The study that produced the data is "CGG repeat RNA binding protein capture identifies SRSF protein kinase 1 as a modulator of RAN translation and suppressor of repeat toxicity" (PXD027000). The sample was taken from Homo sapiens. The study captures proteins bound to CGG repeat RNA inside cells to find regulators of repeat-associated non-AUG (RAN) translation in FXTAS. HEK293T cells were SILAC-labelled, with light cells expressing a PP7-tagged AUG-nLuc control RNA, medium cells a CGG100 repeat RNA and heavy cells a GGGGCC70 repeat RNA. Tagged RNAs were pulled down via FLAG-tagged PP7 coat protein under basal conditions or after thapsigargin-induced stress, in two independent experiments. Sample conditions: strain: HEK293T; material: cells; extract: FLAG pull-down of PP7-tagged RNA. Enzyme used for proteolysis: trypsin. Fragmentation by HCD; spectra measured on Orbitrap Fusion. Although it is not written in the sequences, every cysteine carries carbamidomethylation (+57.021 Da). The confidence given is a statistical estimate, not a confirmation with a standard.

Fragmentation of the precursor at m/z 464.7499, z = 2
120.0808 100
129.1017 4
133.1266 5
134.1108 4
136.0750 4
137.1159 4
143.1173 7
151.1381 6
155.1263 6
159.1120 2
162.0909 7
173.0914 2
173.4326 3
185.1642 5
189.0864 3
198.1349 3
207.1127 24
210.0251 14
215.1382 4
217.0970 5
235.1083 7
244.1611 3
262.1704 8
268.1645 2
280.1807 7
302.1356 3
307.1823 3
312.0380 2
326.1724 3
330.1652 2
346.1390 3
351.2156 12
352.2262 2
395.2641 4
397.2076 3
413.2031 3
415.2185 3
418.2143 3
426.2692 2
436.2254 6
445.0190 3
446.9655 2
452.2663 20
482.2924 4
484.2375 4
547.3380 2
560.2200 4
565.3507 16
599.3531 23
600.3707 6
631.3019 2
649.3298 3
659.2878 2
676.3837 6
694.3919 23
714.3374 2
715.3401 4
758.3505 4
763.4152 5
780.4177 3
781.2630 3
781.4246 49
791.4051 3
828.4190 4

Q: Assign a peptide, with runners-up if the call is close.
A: FSELTAEK[+4.0251]
Match confidence: 0.99
Other candidates: -

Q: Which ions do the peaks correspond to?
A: 120.0808 imm(F), 133.1266 y1-H2O, 134.1108 y1-NH3, 151.1381 y1, 173.0914 TA internal, 207.1127 a2, 215.1382 LT internal, 217.0970 b2-H2O, 235.1083 b2, 262.1704 y2-H2O, 280.1807 y2, 302.1356 TAE internal, 330.1652 SEL internal, 346.1390 b3-H2O, 351.2156 y3, 415.2185 ELTA internal, 452.2663 y4, 547.3380 y5-H2O, 565.3507 y5, 676.3837 y6-H2O, 694.3919 y6, 763.4152 y7-H2O, 781.4246 y7

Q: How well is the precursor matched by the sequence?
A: Using the theoretical m/z of 464.7498, one obtains an error of +0.1 ppm.

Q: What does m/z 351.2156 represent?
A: For m/z 351.2156, the assignment is y3: the last 3 residues (AEK), charge 1+.